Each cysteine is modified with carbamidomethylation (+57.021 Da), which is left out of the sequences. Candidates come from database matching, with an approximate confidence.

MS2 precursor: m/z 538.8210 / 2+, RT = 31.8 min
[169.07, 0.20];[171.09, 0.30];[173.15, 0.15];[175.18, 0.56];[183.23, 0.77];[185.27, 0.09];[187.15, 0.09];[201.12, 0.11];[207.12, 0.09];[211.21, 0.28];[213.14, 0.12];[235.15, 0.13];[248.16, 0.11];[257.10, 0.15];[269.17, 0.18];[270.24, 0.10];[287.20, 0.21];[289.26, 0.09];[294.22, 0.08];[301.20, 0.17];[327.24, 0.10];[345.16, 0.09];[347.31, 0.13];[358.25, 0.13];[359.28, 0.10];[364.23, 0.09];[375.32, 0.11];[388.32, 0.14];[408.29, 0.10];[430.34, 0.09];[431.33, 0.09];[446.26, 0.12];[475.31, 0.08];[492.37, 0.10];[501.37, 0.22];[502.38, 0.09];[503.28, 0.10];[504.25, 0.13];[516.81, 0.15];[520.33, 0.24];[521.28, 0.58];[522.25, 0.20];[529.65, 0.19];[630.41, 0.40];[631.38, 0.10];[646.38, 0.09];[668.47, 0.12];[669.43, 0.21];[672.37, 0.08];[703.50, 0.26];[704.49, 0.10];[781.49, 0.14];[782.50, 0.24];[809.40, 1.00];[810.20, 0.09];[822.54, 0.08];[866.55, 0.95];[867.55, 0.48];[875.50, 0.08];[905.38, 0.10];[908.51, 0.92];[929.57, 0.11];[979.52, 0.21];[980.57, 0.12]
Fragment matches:
248.16  y2 +TK
347.31  y3 +V
446.26  y4 +V
646.38  y6 +SI
703.50  y7 +G
866.55  y8 +Y
979.52  y9 +I
211.21  b2 +PI
431.33  b4 +YG
183.23  a2
704.49  y7 isotope
867.55  y8 isotope
980.57  y9 isotope
ID: PIYGSIVVTK (prob. 99%)
Elemental formula: C51H85N11O14; Backbone bonds with an ion: 7 of 9; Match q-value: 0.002

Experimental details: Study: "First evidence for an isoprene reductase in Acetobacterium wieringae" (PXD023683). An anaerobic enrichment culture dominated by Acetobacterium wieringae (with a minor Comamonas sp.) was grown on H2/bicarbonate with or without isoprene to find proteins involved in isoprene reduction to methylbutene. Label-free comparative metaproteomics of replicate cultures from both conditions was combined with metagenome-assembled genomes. Recorded for this sample: organism: enrichment culture (Acetobacterium wieringae and Comamonas sp.); material: cells; medium: H2/bicarbonate minimal medium; treatment: isoprene; time: 10 days. The protease used was trypsin. Run on Orbitrap Fusion Lumos, fragmented with HCD. Fragment m/z values are accurate only to about 0.5.